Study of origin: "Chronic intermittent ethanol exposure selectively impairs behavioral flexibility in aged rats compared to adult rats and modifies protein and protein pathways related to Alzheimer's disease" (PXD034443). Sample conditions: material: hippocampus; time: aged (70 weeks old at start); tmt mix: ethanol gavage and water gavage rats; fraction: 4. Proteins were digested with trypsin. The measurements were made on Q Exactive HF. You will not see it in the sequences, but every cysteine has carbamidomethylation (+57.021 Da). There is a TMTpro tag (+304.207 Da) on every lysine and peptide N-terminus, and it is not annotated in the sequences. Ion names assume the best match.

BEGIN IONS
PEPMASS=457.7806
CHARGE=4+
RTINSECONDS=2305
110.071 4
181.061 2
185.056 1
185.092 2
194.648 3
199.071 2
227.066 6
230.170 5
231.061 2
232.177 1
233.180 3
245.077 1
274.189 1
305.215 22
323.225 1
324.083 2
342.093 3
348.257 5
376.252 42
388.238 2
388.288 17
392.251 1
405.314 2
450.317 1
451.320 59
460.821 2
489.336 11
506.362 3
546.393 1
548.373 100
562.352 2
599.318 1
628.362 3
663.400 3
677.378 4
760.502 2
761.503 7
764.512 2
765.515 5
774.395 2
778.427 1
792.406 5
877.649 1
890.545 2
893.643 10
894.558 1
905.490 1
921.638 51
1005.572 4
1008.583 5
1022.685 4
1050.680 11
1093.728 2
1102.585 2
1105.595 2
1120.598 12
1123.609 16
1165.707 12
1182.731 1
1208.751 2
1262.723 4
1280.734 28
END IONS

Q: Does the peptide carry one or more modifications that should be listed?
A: No, nothing to report.

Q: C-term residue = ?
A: Lysine (K).

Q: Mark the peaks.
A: 451.32 [y1]; 548.37 [y2]; 663.40 [y3]; 778.43 [y4]; 376.25 [b1]; 489.34 [b2]; 921.64 [b3]; 1050.68 [b4]; 1165.71 [b5]; 1280.73 [b6]; 1262.72 [b6-18]; 348.26 [a1]; 893.64 [a3]; 1022.69 [a4]; 227.07 [int(ED-18)]; 231.06 [int(DD)]; 245.08 [int(ED)]; 546.39 [int(LK)]; 562.35 [int(KE)]; 677.38 [int(KED)]; 792.41 [int(KEDD)]; 305.22 [cleaved tag]

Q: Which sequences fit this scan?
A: ALKEDDPK (almost certain)

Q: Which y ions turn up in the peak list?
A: y1, y2, y3 and y4.

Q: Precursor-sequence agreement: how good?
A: With a calculated m/z of 457.7804, the error comes to +0.5 ppm.

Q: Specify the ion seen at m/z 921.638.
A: The signal at m/z 921.638 corresponds to b3, namely the first 3 residues (ALK), charge 1+.

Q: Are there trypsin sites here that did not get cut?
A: Cleavage was missed after K3, for a total of 1.